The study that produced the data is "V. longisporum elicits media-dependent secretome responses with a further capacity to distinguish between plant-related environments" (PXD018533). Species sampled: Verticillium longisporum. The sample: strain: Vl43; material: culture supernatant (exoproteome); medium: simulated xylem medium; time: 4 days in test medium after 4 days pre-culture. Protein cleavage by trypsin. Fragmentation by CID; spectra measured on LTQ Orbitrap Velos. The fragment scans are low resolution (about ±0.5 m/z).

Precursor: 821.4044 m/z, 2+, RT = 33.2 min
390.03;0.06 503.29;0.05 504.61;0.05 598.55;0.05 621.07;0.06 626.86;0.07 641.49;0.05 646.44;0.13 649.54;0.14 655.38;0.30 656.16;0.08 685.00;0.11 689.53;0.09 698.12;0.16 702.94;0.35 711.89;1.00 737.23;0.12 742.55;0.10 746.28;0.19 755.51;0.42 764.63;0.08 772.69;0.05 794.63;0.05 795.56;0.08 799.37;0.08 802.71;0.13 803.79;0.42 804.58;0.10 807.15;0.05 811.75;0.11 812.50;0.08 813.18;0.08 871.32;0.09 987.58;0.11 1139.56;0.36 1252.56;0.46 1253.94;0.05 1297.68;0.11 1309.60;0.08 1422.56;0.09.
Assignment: TGN[Deamidated]AGPRPAC[Carbamidomethyl]GVIGISN
Est. probability: 95%
Other contenders: none in contention
Backbone bonds with an ion: 10 of 16 | Observed mass: 1640.794 Da | Residues the ladder does not order: T1-G2, P6-R7, P8-V12
Matched peaks: 390.03: y4+, 503.29: y5+, 621.07: y12++, 626.86: b13++, 641.49: y7-H2O+, 649.54: y13++, 655.38: b7+, 685.00: y14++, 702.94: b15-H2O++, 711.89: b15++, 742.55: y15++, 755.51: b16++, 812.50: precursor-H2O++, 987.58: y10+, 1139.56: b12+, 1252.56: b13+, 1297.68: y13+, 1309.60: b14+, 1422.56: b15+